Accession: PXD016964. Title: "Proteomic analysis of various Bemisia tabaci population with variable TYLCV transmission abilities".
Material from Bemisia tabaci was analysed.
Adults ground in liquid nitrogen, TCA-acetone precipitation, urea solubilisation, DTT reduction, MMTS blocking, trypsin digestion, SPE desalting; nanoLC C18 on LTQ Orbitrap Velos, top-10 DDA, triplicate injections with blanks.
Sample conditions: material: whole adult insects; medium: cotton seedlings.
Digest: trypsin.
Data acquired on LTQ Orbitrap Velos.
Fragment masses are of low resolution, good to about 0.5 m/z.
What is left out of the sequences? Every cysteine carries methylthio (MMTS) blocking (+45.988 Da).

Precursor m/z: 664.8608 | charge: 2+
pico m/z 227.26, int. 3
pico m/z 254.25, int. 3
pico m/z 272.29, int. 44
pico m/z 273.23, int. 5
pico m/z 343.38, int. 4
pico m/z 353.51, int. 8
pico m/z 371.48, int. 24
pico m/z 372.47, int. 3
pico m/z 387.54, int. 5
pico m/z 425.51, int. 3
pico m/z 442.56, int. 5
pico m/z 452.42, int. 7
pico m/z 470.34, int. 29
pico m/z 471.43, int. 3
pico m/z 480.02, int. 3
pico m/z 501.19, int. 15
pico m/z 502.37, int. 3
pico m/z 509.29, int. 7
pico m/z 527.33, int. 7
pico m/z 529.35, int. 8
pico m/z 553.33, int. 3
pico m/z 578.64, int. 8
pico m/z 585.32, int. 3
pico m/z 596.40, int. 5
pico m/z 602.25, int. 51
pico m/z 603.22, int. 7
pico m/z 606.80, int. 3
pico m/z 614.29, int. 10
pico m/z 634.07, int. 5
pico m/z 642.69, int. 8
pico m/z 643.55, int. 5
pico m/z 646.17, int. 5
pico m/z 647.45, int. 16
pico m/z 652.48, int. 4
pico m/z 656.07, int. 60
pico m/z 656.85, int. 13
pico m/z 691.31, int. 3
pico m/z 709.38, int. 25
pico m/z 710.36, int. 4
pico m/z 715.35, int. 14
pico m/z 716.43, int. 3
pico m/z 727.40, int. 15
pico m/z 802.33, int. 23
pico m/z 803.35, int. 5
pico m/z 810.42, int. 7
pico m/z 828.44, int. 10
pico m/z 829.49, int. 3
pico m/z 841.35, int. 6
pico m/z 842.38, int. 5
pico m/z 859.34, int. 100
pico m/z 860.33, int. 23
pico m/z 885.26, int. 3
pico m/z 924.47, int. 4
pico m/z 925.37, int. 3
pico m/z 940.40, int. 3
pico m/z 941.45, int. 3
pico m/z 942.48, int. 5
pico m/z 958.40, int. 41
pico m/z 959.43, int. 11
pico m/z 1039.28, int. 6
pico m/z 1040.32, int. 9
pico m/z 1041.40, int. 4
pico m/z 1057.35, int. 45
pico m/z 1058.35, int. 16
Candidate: TAVVVGSITNDPR
How sure: 99%
Modified residues: none | Monoisotopic mass: 1327.7096 Da | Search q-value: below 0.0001 | Source protein: Large ribosomal subunit protein eL18 (BEMITA_LOCUS1320, A0A9P0EZA7) | Taxon: Bemisia tabaci | Residues whose order the peaks leave open: T1-A2, D11-R13
Matched peaks: 272.29 = y2 or b3 | 470.34 = b5 | 471.43 = b5+i | 501.19 = y4 | 502.37 = y4+i | 509.29 = b6-H2O | 527.33 = b6 | 578.64 = y11²⁺ | 585.32 = y5-NH3 | 596.40 = b7-H2O | 602.25 = y5 | 603.22 = y5+i | 614.29 = b7 | 656.07 = prec-H2O²⁺ | 709.38 = b8-H2O | 710.36 = b8-H2O+i | 715.35 = y6 | 716.43 = y6+i | 727.40 = b8 | 802.33 = y7 | 803.35 = y7+i | 810.42 = b9-H2O | 828.44 = b9 | 829.49 = b9+i | 841.35 = y8-H2O | 859.34 = y8 | 860.33 = y8+i | 924.47 = b10-H2O | 940.40 = y9-H2O | 941.45 = y9-NH3 | 942.48 = b10 | 958.40 = y9 | 959.43 = y9+i | 1057.35 = y10 or b11